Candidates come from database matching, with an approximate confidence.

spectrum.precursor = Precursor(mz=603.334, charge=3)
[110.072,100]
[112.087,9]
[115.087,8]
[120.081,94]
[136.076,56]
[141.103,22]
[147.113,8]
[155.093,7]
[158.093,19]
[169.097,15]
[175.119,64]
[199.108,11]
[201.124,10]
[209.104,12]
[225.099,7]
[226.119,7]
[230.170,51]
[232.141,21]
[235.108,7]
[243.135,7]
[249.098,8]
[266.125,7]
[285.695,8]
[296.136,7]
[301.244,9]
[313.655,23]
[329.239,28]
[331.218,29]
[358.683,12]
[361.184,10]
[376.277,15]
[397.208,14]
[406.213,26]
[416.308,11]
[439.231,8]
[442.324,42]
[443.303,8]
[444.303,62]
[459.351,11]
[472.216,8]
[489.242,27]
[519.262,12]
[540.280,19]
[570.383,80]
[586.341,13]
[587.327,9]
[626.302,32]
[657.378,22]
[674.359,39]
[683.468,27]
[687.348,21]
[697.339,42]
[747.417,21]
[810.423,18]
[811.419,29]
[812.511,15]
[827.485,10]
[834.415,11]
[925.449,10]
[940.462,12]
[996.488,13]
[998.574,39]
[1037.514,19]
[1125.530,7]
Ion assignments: imm H (110.072), imm R-NH3 (112.087), y1-NH3 (158.093), y1 (175.119), AH internal (209.104), tag ion (230.170), y2 (232.141), LE internal (243.135), HQ internal (266.125), a1 (301.244), y5^2+ (313.655), b1 (329.239), y3 (361.184), b2 (442.324), y4-NH3 (472.216), y4 (489.242), b3 (570.383), y5 (626.302), b4 (683.468), y6 (697.339), y7 (810.423), b5 (812.511), y8 (925.449), y9 (996.488), b7 (998.574), y10 (1125.530)
ID: [+229.1629]-VLQLEADIAHQEGR, 0.99
Modified residues: a TMT 6/10/11-plex tag on the N-terminus
Intensity explained: 50%
Cleavages seen: 13 of 13
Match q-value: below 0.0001
From protein: Mitochondrial ribonuclease P protein 1 homolog (rswl, Q7JUX9)
Protein positions: 74-87
Stretches of unproven order: none

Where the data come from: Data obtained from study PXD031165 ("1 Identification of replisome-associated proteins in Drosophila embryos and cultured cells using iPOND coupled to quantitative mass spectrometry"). The sample originates from Drosophila melanogaster. Conditions of this sample: extract: iPOND streptavidin pull-down of EdU-labelled nascent chromatin; multiplexed conditions: EdU pulse and thymidine chase replicates. enzyme=trypsin. The method of fragmentation was HCD.